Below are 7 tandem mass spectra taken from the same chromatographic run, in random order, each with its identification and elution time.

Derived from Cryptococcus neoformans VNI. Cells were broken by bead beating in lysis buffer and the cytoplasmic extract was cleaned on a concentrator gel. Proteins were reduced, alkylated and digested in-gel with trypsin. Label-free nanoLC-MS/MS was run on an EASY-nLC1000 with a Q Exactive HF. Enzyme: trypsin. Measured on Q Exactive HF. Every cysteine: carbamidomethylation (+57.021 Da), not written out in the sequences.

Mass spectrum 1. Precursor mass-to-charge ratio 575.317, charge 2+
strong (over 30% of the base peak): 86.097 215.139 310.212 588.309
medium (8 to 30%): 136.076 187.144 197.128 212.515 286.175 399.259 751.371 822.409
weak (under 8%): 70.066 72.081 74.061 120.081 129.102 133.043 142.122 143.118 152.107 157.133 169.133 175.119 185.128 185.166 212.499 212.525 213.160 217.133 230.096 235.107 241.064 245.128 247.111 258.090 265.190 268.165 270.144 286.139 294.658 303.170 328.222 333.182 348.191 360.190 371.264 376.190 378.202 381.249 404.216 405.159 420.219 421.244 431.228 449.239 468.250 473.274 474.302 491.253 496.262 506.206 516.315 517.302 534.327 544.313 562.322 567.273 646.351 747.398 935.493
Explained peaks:
175.119,y1
420.219,y4
491.253,y5
588.309,y6
294.658,y6^2+
751.371,y7
376.190,y7^2+
822.409,y8
935.493,y9
468.250,y9^2+
215.139,b2
328.222,b3
399.259,b4
562.322,b5
197.128,b2-18
310.212,b3-18
381.249,b4-18
544.313,b5-18
187.144,a2
371.264,a4
534.327,a5
157.133,LA-28 internal
185.128,LA internal
235.107,AY internal
268.165,TLA-18 internal
286.175,TLA internal
348.191,LAY internal
449.239,TLAY internal
70.066,imm P
74.061,imm T
86.097,imm L/I
136.076,imm Y
Proposed sequence: LTLAYPASTGR (confident)
Likely co-fragmented peptide: CPFTGDVSIR, charge 2, m/z 576.28; its peaks: b2 258.090, b3 405.159, y4 474.302, b4 506.206, y6 646.351, y7 747.398
Eluted at 61.8 min

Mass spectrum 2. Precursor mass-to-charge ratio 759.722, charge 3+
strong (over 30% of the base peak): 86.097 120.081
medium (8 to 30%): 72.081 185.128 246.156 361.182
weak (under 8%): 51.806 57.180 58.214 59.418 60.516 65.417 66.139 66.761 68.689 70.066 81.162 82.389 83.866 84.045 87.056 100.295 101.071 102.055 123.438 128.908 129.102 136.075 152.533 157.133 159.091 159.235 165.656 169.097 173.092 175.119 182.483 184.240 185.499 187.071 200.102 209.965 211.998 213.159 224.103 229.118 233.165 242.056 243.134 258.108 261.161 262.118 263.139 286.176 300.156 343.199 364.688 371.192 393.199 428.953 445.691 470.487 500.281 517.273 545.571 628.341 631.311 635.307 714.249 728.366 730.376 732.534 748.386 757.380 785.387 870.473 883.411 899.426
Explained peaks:
175.119,y1
246.156,y2
361.182,y3
517.273,y5
631.311,y6
728.366,y7
364.688,y7^2+
785.387,y8
393.199,y8^2+
899.426,y9
185.128,b2
286.176,b3
748.386,b7
730.376,b7-18
157.133,a2
173.092,AT internal
187.071,GE internal
213.159,VL internal
229.118,EV internal
233.165,LF-28 internal
243.134,EL internal
258.108,AGE internal
261.161,LF internal
262.118,FN internal
300.156,GEL internal
371.192,LAGE internal
70.066,imm P
72.081,imm V
84.045,imm E-18
86.097,imm L/I
87.056,imm N
102.055,imm E
120.081,imm F
Proposed sequence: IATSFEVLAGELFNGPNGVDAR (confident)
Eluted at 141.2 min

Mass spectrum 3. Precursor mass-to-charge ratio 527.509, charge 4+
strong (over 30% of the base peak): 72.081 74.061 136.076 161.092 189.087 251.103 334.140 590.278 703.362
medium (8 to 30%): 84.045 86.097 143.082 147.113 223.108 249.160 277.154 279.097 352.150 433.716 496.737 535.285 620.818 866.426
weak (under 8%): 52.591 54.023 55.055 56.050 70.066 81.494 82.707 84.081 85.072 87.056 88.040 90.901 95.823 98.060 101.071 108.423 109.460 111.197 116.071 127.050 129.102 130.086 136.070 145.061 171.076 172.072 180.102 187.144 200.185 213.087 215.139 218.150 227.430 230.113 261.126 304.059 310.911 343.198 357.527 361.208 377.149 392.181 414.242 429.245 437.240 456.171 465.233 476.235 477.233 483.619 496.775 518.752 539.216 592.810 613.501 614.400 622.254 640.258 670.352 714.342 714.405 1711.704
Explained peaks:
147.113,y1
74.061,y1^2+
614.400,y5
429.245,y8^2+
535.285,y10^2+
620.818,y12^2+
670.352,y13^2+
279.097,b2
392.181,b3
539.216,b4
640.258,b5
129.102,y1-18
130.086,y1-17
622.254,b5-18
88.040,a1
251.103,a2
377.149,M[Oxidation]TQ internal
456.171,PDGAD internal
70.066,imm P
72.081,imm V
84.045,imm Q-17
84.081,imm K-17
86.097,imm L/I
87.056,imm N
101.071,imm Q
136.076,imm Y
Proposed sequence: DYLM[Oxidation]TQVGNPDGADKPNKK (confident)
Eluted at 38.5 min

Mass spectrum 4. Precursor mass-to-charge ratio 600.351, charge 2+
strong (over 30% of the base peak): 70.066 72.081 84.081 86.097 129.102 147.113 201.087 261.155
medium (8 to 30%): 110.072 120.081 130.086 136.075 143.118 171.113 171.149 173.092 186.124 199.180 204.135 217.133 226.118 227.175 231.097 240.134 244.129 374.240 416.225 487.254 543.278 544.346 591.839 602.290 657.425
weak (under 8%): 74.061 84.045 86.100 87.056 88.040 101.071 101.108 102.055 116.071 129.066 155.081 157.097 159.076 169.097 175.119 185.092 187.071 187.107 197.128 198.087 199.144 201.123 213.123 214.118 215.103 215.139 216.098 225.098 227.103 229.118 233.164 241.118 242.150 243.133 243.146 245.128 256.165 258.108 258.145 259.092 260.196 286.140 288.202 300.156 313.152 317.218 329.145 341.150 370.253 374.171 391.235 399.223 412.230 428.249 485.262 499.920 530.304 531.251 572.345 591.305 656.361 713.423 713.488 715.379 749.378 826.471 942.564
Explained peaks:
147.113,y1
261.155,y2
374.240,y3
544.346,y5
657.425,y6
942.564,y9
258.145,b2
428.249,b4
543.278,b5
656.361,b6
826.471,b8
129.102,y1-18
130.086,y1-17
243.146,y2-18
244.129,y2-17
240.134,b2-18
241.118,b2-17
101.108,a1
591.839,parent-17^2+
286.140,GLD internal
300.156,EGL internal
399.223,GLDI internal
84.045,imm E-18
84.081,imm K-17
86.097,imm L/I
87.056,imm N
88.040,imm D
102.055,imm E
Proposed sequence: KEGLDIGLINK (confident)
Eluted at 61.5 min

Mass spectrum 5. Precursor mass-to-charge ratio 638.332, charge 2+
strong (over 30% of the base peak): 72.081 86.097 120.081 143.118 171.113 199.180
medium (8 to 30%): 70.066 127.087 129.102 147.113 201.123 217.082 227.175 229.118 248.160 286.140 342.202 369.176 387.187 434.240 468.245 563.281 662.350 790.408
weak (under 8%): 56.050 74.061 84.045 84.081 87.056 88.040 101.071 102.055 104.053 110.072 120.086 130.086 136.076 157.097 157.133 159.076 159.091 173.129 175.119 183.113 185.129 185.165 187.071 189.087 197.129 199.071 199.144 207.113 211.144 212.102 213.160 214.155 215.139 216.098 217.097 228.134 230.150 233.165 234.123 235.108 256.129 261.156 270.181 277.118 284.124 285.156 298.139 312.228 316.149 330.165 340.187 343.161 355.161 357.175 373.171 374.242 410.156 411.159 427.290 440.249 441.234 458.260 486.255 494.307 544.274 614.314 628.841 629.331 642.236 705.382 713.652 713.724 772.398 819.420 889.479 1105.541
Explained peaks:
147.113,y1
248.160,y2
434.240,y3
563.281,y4
662.350,y5
790.408,y6
889.479,y7
1105.541,y9
171.113,b2
286.140,b3
387.187,b4
486.255,b5
614.314,b6
129.102,y1-18
130.086,y1-17
230.150,y2-18
772.398,y6-18
544.274,y9-18^2+
369.176,b4-18
468.245,b5-18
143.118,a2
458.260,a5
629.331,parent-18^2+
173.129,TV-28 internal
183.113,TV-18 internal
189.087,DT-28 internal
199.071,DT-18 internal
201.123,TV internal
217.082,DT internal
228.134,VQ internal
229.118,LD internal
298.139,DTV-18 internal
316.149,DTV internal
330.165,LDT internal
357.175,QVE internal
72.081,imm V
74.061,imm T
84.045,imm E-18
84.081,imm K-17
86.097,imm L/I
88.040,imm D
101.071,imm Q
102.055,imm E
159.091,imm W
Proposed sequence: GLDTVQVEWTK (confident)
Eluted at 75.6 min

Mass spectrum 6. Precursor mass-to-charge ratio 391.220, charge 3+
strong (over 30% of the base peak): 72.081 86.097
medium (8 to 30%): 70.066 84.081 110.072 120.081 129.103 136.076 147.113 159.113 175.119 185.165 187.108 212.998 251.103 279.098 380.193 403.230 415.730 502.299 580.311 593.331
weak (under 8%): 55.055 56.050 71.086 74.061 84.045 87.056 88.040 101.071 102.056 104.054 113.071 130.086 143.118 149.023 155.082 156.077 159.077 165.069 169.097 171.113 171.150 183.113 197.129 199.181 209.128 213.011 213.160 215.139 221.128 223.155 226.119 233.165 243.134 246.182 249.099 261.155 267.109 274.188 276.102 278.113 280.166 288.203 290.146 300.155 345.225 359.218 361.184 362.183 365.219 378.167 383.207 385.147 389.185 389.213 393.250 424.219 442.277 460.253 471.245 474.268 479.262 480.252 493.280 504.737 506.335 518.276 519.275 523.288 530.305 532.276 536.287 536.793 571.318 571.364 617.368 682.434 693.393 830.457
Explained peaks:
147.113,y1
74.061,y1^2+
261.155,y2
424.219,y3
523.288,y4
580.311,y5
693.393,y6
830.457,y7
415.730,y7^2+
480.252,y8^2+
536.793,y9^2+
213.160,b2
479.262,b4
129.103,y1-18
130.086,y1-17
471.245,y8-18^2+
185.165,a2
143.118,IG-28 internal
171.113,IG internal
215.139,LE-28 internal
243.134,LE internal
249.099,EH-18 internal
267.109,EH internal
278.113,YN internal
362.183,LEH-18 internal
380.193,LEH internal
493.280,LEHI internal
72.081,imm V
84.045,imm E-18
84.081,imm K-17
86.097,imm L/I
87.056,imm N
102.056,imm E
110.072,imm H
136.076,imm Y
Proposed sequence: VLEHIGVYNK (confident)
Eluted at 42.1 min

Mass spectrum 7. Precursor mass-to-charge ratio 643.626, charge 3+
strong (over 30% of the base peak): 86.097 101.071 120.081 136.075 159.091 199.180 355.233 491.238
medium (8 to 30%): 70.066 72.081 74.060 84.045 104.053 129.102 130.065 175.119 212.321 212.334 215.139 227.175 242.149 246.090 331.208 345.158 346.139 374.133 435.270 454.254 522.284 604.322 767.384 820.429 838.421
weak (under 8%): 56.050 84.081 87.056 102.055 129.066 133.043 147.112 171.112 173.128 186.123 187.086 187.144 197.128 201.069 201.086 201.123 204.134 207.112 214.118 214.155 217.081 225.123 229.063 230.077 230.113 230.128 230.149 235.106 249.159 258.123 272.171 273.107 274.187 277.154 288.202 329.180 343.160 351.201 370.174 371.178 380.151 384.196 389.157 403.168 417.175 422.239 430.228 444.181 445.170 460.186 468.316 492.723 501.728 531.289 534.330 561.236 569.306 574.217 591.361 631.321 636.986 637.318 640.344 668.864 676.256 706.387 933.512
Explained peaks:
175.119,y1
274.187,y2
331.208,y3
491.238,y4
604.322,y5
767.384,y6
384.196,y6^2+
838.421,y7
246.090,b2
345.158,b3
460.186,b4
561.236,b5
676.256,b6
229.063,b2-17
72.081,imm V
74.060,imm T
84.045,imm Q-17
86.097,imm L/I
87.056,imm N
101.071,imm Q
104.053,imm M
133.043,imm C(cam)
136.075,imm Y
159.091,imm W
Proposed sequence: MNVDTDTQWAYLCGVR (confident)
Likely co-fragmented peptide: QDFAEATKEPGLAFAFGK, charge 3, m/z 642.99; its peaks: y1 147.112, y2 204.134, y3 351.201, y4 422.239, y5 569.306, y6 640.344
Eluted at 100.4 min